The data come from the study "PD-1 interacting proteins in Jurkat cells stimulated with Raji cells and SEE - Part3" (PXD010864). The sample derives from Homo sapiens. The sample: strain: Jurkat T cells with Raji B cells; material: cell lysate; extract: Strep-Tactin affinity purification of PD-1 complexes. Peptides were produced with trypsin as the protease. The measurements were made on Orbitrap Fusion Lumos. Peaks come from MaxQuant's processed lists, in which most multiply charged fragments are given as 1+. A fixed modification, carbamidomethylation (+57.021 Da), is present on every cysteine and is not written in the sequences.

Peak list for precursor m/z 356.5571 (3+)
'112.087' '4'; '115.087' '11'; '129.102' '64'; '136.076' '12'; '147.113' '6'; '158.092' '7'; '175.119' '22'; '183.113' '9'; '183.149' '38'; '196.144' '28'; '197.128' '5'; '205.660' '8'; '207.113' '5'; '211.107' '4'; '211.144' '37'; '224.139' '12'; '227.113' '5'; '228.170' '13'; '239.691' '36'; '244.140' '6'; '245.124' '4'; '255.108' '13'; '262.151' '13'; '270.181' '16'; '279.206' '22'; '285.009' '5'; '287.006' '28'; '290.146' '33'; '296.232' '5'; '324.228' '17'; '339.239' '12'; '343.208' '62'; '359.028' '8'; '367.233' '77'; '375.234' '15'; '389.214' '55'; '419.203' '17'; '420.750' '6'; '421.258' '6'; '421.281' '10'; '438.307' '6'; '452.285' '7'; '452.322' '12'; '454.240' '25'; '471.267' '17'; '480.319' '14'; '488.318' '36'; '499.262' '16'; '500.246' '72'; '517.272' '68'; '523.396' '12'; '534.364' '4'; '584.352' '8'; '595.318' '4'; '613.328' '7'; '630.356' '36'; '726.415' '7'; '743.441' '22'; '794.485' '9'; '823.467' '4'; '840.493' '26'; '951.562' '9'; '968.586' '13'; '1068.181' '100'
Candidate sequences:
* VKPLLQVS[+27.9949]R (confidence 0.45)
* other (confidence 0.55)
Measured neutral mass: 1066.649 Da
Identified fragments: 500.246 [y4-NH3] | 517.272 [y4] | 389.214 [y3] | 211.144 [b2-NH3] | 630.356 [y5] | 290.146 [y2] | 840.493 [y7] | 175.119 [y1] | 743.441 [y6] | 324.228 [int(PLL)] | 499.262 [y4-H2O] | 968.586 [y8] | 228.170 [b2] | 452.322 [int(KPLL)] | 339.239 [int(KPL)] | 421.281 [b4-NH3] | 951.562 [y8-NH3] | 726.415 [y6-NH3] | 613.328 [y5-NH3] | 452.285 [int(PLLQ)] | 158.092 [y1-NH3] | 438.307 [b4] | 420.750 [y7(2+)] | 823.467 [y7-NH3] | 112.087 [immonium R-NH3] | 534.364 [b5-NH3]